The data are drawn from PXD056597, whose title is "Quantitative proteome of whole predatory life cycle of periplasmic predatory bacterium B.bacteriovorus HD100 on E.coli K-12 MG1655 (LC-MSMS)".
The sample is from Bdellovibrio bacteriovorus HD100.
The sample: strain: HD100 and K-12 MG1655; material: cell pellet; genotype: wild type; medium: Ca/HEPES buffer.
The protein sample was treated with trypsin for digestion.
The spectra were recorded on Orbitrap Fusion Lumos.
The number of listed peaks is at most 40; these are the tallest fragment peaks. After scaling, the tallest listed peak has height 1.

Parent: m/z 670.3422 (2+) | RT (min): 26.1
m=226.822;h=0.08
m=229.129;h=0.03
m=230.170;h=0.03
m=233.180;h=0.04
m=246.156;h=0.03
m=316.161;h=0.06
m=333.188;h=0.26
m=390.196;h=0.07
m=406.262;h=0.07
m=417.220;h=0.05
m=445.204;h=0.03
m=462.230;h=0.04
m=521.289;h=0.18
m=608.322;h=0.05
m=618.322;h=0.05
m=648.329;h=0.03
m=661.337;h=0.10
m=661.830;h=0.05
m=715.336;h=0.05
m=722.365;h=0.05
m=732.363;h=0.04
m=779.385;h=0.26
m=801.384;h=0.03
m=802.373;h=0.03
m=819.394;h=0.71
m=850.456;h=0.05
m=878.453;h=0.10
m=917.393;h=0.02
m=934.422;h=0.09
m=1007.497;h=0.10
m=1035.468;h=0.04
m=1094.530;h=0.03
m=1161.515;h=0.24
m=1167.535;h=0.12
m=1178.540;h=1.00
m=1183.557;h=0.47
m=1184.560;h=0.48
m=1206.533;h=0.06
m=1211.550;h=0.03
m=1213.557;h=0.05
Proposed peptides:
1. [TMTpro]-TDSNGVESAR: 0.99
Modifications: a TMTpro tag on the N-terminus
Precursor error: -0.1 ppm
Share of listed intensity explained: 47%
Cleavages seen: 8 of 9
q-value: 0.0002
Taxon: Bdellovibrio bacteriovorus
Neutral mass: 1338.670 Da
Explained peaks:
y2 +AR 246.156
y3 +S 333.188
y4 +E 462.230
y6 +GV 618.322
y7 +N 732.363
y8 +S 819.394
y9 +D 934.422
b1 +[TMTpro]-T 406.262
b2 +D 521.289
b3 +S 608.322
b4 +N 722.365
b5 +G 779.385
b6 +V 878.453
b7 +E 1007.497
b8 +S 1094.530
y2-NH3 229.129
y3-NH3 316.161
y4-NH3 445.204
y7-NH3 715.336
y8-H2O 801.384
y8-NH3 802.373
y9-NH3 917.393
a6 850.456
parent-H2O^2 661.337
parent-NH3^2 661.830